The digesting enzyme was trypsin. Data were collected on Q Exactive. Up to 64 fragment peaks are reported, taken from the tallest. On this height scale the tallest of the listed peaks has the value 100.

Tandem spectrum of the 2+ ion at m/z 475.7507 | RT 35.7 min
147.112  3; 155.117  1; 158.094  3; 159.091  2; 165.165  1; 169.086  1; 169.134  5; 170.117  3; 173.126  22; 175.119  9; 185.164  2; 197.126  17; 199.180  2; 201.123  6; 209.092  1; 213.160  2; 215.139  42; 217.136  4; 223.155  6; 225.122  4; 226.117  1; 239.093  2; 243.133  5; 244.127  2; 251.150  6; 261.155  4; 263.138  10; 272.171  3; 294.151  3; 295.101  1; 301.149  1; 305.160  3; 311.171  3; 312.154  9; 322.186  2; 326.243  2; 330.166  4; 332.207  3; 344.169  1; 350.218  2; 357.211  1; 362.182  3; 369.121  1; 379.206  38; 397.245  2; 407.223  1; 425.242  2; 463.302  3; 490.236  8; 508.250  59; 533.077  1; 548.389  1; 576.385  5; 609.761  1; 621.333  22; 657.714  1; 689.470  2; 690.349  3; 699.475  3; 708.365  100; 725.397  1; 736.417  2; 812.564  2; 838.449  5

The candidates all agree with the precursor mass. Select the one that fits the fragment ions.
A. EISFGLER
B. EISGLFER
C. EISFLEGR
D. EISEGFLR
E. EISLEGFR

Option: E; peptide: EISLEGFR.

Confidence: 0.99
Labelled peaks: y1 (175.119); y2 (322.186); y3 (379.206); y4 (508.250); y5 (621.333); y5^2 (311.171); y6 (708.365); b2 (243.133); b3 (330.166); y1-17 (158.094); y2-17 (305.160); y3-17 (362.182); y4-18 (490.236); y6-18 (690.349); b2-18 (225.122); b3-18 (312.154); b4-18 (425.242); a2 (215.139); int. IS-28 (173.126); int. IS (201.123)